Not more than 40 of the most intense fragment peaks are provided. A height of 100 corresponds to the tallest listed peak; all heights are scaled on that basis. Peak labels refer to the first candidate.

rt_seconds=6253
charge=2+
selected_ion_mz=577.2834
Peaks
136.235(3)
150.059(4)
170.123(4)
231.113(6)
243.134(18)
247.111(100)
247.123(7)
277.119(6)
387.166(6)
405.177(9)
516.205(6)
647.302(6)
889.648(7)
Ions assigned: 150.06 y1; 243.13 b2; 247.11 y2; 277.12 EF internal; 387.17 FEQ-18 internal; 405.18 FEQ internal; 647.30 b5
Candidate peptides:
* IEFEQFLPM: 0.99
Modified residues: none
Molecular formula: C55H80N10O15S
Intensity explained: 82%
Backbone bonds with an ion: 4 of 8
Source protein: Myosin light chain 1/3, skeletal muscle isoform (Myl1, P05977)
Taxon: Mus musculus
Order not fixed by the main ion series: I1-E2, F3-Q5, F6-L7

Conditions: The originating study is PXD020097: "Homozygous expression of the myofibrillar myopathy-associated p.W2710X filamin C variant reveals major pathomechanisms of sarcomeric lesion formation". The specimen is from Mus musculus. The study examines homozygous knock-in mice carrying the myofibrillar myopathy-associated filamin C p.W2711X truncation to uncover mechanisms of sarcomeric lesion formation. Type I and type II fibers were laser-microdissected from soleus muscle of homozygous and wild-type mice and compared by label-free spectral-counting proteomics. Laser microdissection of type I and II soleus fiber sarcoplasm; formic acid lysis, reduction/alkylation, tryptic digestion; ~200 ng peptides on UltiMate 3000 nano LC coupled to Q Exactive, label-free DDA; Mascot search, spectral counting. Experimental condition: material: soleus muscle fiber sarcoplasm, laser-microdissected; extract: tryptic digest. Enzymatic digestion was performed using trypsin. Source instrument: Q Exactive.